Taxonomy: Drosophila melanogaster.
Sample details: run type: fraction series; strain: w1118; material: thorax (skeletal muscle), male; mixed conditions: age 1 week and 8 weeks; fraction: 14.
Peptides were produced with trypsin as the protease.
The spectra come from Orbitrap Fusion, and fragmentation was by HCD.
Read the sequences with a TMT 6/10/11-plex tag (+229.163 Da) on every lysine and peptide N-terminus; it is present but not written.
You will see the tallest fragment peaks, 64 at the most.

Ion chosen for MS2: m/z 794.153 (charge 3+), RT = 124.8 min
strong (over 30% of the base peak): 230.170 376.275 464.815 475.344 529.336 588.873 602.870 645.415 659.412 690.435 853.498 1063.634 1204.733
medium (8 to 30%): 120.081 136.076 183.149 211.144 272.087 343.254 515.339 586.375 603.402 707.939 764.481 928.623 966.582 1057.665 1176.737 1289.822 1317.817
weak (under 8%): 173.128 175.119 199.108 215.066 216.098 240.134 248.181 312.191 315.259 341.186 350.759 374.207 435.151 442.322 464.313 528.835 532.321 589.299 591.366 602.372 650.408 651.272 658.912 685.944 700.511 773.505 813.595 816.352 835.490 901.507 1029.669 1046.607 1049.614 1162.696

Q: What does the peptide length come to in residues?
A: Residue count: 14.

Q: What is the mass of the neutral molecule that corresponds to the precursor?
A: A neutral mass of 2379.437 Da follows from (m/z − 1.00728) × 3.

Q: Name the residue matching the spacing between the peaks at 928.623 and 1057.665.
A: Observed difference: 129.042. Matching residue: glutamate (E). Residue mass: 129.043.

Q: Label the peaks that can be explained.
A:
b6^2+: 602.870
b5^2+: 529.336
b7^2+: 659.412
b4^2+: 464.815
y1: 376.275
y5: 853.498
y7: 1063.634
y4: 690.435
tag ion: 230.170
y2: 475.344
b6: 1204.733
internal LP-28: 183.149
b5: 1057.665
b7: 1317.817
internal LP: 211.144
b4: 928.623
b8^2+: 707.939
a6: 1176.737
y3: 603.402
y6: 966.582
imm(Y): 136.076
imm(F): 120.081
b1: 343.254
y3-17: 586.375
a7: 1289.822
b9^2+: 764.481
b2: 700.511
a1: 315.259
internal PIY: 374.207
y7^2+: 532.321
y7-17: 1046.607
a5: 1029.669
b2^2+: 350.759
y5-18: 835.490
internal PIYSQ: 589.299
b3: 813.595
internal SQ: 216.098
b7-18^2+: 650.408

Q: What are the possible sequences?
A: IKLDEFLPIYSQVK (high)

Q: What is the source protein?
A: Myosin light chain alkali (Mlc1, P06742), residues 61 to 74 (shared; other genes: 2).

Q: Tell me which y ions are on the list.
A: y1, y2, y3, y4, y5, y6 and y7.

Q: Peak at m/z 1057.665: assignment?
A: Identity of m/z 1057.665: b5 - the first 5 residues (IKLDE), charge 1+.